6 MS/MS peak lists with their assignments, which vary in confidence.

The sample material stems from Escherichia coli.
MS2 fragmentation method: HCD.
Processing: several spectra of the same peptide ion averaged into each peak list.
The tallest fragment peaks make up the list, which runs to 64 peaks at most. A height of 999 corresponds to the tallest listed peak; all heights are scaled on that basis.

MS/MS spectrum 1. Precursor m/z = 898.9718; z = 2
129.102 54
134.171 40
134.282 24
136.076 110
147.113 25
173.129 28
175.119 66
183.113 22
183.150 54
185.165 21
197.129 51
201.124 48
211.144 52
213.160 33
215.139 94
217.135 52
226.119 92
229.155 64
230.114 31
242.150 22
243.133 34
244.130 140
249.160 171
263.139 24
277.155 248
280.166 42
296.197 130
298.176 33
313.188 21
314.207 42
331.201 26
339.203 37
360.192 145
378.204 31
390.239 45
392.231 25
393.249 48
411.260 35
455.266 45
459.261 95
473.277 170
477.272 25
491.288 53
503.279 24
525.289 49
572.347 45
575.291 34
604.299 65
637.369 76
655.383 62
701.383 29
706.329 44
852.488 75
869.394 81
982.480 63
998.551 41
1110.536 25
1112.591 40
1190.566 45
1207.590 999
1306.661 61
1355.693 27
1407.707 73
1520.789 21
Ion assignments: 175.119 -> y1, 575.291 -> y5, 706.329 -> y6, 869.394 -> y7, 982.480 -> y8, 1110.536 -> y9, 1207.590 -> y10, 604.299 -> y10^2, 1306.661 -> y11, 1407.707 -> y12, 1520.789 -> y13, 277.155 -> b2, 390.239 -> b3, 491.288 -> b4, 1190.566 -> y10-NH3, 473.277 -> b4-H2O, 572.347 -> b5-H2O, 249.160 -> a2, 173.129 -> int(TV-CO), 183.113 -> int(TV-H2O), 197.129 -> int(VP), 201.124 -> int(TV), 215.139 -> int(LT), 226.119 -> int(PQ), 242.150 -> int(QL), 280.166 -> int(TVP-H2O), 296.197 -> int(LTV-H2O), 298.176 -> int(TVP), 314.207 -> int(LTV), 339.203 -> int(PQL), 360.192 -> int(YLT-H2O), 378.204 -> int(YLT), 411.260 -> int(LTVP), 477.272 -> int(YLTV), 136.076 -> Y immonium
Assignment: LYLTVPQLYMSNQAR [firm]
Theoretical neutral mass: 1795.9291 Da
Matched intensity: 71%

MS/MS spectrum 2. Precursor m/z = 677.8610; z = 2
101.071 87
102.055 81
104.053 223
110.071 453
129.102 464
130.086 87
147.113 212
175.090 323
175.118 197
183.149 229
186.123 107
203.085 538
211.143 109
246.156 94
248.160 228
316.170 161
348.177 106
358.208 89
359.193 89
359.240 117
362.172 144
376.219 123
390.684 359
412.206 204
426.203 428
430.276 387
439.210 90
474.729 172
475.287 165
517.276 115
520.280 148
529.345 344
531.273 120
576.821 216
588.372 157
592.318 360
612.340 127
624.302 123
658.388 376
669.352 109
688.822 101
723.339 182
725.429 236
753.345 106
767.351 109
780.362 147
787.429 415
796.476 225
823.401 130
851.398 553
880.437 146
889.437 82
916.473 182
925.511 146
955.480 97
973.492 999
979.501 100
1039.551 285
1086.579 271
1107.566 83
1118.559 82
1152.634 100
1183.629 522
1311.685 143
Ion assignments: 147.113 -> y1, 248.160 -> y2, 376.219 -> y3, 475.287 -> y4, 588.372 -> y5, 725.429 -> y6, 925.511 -> y8, 1039.551 -> y9, 520.280 -> y9^2, 1152.634 -> y10, 576.821 -> y10^2, 612.340 -> y11^2, 203.085 -> b2, 316.170 -> b3, 767.351 -> b7, 880.437 -> b8, 979.501 -> b9, 1107.566 -> b10, 129.102 -> y1-H2O, 130.086 -> y1-NH3, 358.208 -> y3-H2O, 359.193 -> y3-NH3, 175.090 -> a2, 669.352 -> parent-NH3^2, 101.071 -> Q immonium, 102.055 -> E immonium, 104.053 -> M immonium, 110.071 -> H immonium
Assignment: MALNEAHLVQTK [firm]
Theoretical neutral mass: 1353.7075 Da
Matched intensity: 39%
Species: Escherichia coli

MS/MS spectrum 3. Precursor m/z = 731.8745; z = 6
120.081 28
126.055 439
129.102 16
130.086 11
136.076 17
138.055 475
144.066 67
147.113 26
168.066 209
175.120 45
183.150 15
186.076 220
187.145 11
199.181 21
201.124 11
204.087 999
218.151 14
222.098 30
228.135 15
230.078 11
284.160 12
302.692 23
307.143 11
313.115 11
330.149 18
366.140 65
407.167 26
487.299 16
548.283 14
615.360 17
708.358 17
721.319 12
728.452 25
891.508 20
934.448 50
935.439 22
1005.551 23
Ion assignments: 175.120 -> y1, 487.299 -> y4, 615.360 -> y5, 891.508 -> y7, 1005.551 -> y8, 136.076 -> Y immonium
Assignment: M[Oxidation]IEILRDEEGHIDWLETELDLIQKM[Oxidation]GLQNYLQAQIR [tentative]

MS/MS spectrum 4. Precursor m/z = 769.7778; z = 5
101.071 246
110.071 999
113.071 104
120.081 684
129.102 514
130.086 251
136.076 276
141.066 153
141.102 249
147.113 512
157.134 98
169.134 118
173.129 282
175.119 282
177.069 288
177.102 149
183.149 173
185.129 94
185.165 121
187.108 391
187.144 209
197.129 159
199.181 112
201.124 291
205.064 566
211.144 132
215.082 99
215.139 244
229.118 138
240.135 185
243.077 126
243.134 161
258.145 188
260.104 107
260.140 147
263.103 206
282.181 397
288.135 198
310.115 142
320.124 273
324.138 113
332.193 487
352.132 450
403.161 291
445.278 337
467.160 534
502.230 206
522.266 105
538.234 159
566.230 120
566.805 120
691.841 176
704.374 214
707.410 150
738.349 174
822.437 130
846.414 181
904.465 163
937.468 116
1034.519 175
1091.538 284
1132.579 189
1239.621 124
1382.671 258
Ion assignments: 147.113 -> y1, 332.193 -> y3, 445.278 -> y4, 707.410 -> y6, 822.437 -> y7, 937.468 -> y8, 1034.519 -> y9, 1091.538 -> y10, 1382.671 -> y13, 691.841 -> y13^2, 846.414 -> y16^2, 205.064 -> b2, 352.132 -> b3, 467.160 -> b4, 566.230 -> b5, 129.102 -> y1-H2O, 130.086 -> y1-NH3, 258.145 -> y2-NH3, 141.066 -> b2-CH4SO, 288.135 -> b3-CH4SO, 403.161 -> b4-CH4SO, 502.230 -> b5-CH4SO, 177.069 -> a2, 324.138 -> a3, 538.234 -> a5, 157.134 -> int(AI-CO), 169.134 -> int(VP-CO), 173.129 -> int(VT-CO), 185.129 -> int(AI), 187.144 -> int(TL-CO), 197.129 -> int(VP), 201.124 -> int(VT), 215.139 -> int(TL), 229.118 -> int(LD), 263.103 -> int(FD), 282.181 -> int(PAI), 310.115 -> int(GDH), 320.124 -> int(GFD), 101.071 -> Q immonium, 110.071 -> H immonium, 120.081 -> F immonium, 136.076 -> Y immonium
Assignment: M[Oxidation]GFDVPAILGDHVTLDAGTGAVHTAPGHGPDDYVIGQK [good]
Theoretical neutral mass: 3843.8526 Da
Matched intensity: 76%
Species: Escherichia coli

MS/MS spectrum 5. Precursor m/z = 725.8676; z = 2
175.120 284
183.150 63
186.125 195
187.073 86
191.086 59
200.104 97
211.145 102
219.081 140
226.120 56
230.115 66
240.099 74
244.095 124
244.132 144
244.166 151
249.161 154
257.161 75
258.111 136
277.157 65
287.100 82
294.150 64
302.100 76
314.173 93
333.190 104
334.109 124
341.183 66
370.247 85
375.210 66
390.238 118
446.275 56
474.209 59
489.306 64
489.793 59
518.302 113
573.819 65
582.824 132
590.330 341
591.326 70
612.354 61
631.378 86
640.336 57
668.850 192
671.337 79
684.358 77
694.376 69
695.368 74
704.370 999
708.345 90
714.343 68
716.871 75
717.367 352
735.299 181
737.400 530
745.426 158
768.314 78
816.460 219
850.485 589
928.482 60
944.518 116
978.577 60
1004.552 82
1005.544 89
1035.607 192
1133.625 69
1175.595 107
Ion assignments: 244.166 -> y2, 375.210 -> y3, 1004.552 -> y9, 219.081 -> b2, 334.109 -> b3, 191.086 -> a2, 716.871 -> parent-H2O^2, 717.367 -> parent-NH3^2, 1005.544 -> y9 M+1
Assignment: M[Oxidation]ADLSQTITVMPK [good]
Theoretical neutral mass: 1449.7207 Da
Matched intensity: 13%
Species: Escherichia coli

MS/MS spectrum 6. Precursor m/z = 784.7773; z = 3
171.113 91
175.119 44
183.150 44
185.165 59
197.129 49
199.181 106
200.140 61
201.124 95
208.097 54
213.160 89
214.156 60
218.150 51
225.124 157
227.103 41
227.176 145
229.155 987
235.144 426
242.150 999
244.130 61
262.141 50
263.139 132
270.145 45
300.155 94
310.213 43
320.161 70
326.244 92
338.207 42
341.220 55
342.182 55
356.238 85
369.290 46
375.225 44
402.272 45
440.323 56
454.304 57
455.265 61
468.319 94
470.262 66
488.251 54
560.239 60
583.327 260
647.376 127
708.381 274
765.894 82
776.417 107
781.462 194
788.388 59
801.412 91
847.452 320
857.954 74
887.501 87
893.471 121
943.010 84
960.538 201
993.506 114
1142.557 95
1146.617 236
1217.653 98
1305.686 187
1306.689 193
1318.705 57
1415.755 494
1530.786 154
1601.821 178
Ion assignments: 262.141 -> y2, 375.225 -> y3, 647.376 -> y6, 776.417 -> y7, 847.452 -> y8, 960.538 -> y9, 1146.617 -> y10, 1217.653 -> y11, 1318.705 -> y12, 1415.755 -> y13, 708.381 -> y13^2, 1530.786 -> y14, 765.894 -> y14^2, 1601.821 -> y15, 801.412 -> y15^2, 857.954 -> y16^2, 893.471 -> y17^2, 943.010 -> y18^2, 242.150 -> b2, 468.319 -> b4, 244.130 -> y2-H2O, 225.124 -> b2-NH3, 338.207 -> b3-NH3, 214.156 -> a2, 440.323 -> a4, 171.113 -> int(VA), 185.165 -> int(IV-CO), 199.181 -> int(LI-CO), 213.160 -> int(IV), 227.176 -> int(LI), 270.145 -> int(PTA), 300.155 -> int(IAD), 326.244 -> int(LIV), 454.304 -> int(QLIV)
Assignment: LQLIVAIADPTAWIAEGSKLDK [firm]
Theoretical neutral mass: 2351.3100 Da
Matched intensity: 57%
Species: Escherichia coli